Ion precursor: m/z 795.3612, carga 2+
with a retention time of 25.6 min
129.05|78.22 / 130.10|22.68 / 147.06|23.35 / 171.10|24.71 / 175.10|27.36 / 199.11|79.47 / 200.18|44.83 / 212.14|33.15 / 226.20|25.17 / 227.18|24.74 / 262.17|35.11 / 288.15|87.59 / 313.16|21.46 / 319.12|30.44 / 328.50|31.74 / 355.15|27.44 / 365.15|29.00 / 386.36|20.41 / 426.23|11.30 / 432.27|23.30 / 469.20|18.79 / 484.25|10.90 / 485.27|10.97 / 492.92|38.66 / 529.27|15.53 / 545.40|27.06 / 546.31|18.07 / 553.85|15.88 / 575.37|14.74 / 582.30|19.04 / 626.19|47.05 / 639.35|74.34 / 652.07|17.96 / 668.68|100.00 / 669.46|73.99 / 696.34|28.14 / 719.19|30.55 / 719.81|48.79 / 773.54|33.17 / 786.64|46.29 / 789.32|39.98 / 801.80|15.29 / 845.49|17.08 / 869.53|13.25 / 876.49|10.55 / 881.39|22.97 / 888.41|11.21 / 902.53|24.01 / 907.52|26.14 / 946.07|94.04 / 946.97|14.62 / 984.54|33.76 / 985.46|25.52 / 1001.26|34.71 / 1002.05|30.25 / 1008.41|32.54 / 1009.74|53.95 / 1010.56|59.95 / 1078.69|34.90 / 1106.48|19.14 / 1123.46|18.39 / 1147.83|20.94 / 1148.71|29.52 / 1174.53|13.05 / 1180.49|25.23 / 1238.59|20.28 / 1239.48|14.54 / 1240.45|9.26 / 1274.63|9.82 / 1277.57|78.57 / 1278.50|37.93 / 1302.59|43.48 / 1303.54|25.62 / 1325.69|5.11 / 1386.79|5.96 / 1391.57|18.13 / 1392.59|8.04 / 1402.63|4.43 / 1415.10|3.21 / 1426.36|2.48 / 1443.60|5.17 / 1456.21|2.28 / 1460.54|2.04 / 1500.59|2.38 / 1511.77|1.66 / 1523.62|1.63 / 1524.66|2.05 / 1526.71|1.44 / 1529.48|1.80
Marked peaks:
- y(1), 147.06
- y(2), 262.17
- y(3), 319.12
- y(4), 432.27
- y(8), 907.52
- y(9), 1008.41
- y(10), 1123.46
- y(11), 1180.49
- y(12), 1277.57
- y(12)^2+, 639.35
- y(13), 1391.57
- y(13)^2+, 696.34
- b(2), 199.11
- b(3), 313.16
- b(6), 582.30
- b(14), 1443.60
- y(1)-18, 129.05
- y(10)-17, 1106.48
- b(14)-17, 1426.36
- a(2), 171.10
- precursor-18^2+, 786.64
- y(12) isotope, 1278.50
- y(13) isotope, 1392.59
Rank 1: TPNPGN(deam)TMSEQLGDK
Conf.: secure
Elemental formula: C64H104N18O27S
Mass error: +2.5 ppm
Neutral mass: 1588.708 Da

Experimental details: The protease here was trypsin. Instrument: Orbitrap Fusion, HCD. Fragment tolerance: 0.5 m/z.